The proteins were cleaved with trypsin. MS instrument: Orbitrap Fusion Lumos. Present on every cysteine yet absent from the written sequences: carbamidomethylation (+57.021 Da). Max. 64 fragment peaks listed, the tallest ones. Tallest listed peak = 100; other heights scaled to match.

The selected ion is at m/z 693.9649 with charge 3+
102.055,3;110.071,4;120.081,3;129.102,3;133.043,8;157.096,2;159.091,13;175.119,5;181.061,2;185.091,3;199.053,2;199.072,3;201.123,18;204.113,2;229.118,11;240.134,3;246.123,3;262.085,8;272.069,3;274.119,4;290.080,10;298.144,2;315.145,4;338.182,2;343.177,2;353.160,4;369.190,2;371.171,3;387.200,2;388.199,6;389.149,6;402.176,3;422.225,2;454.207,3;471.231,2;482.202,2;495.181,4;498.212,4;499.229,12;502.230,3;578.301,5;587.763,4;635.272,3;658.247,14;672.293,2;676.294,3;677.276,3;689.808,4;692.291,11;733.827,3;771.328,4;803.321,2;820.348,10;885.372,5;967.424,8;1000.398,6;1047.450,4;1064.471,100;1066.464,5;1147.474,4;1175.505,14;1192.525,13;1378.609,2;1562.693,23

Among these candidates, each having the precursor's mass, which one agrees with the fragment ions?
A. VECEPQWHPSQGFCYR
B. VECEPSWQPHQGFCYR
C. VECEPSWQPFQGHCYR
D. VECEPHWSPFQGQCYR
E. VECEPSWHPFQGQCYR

C; VECEPSWQPFQGHCYR. b and y ions matched to peaks: 8 for A, 11 for B, 14 for C, 7 for D and 10 for E.

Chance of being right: 99%
Fragment assignments:
175.119	y1 +R
338.182	y2 +Y
498.212	y3 +C
635.272	y4 +H
692.291	y5 +G
820.348	y6 +Q
967.424	y7 +F
1064.471	y8 +P
1192.525	y9 +Q
1378.609	y10 +W
689.808	y10^2
1562.693	y12 +PS
229.118	b2 +VE
389.149	b3 +C
803.321	y6-17
1047.450	y8-17
1175.505	y9-17
201.123	a2
157.096	int PS-28
185.091	int PS
246.123	int SW-28
262.085	int EC-28
272.069	int EC-18
274.119	int SW
290.080	int EC
315.145	int WQ
353.160	int PSW-18
371.171	int PSW
402.176	int SWQ
499.229	int PSWQ
102.055	Imm-E
110.071	Imm-H
120.081	Imm-F
133.043	Imm-C(cam)
159.091	Imm-W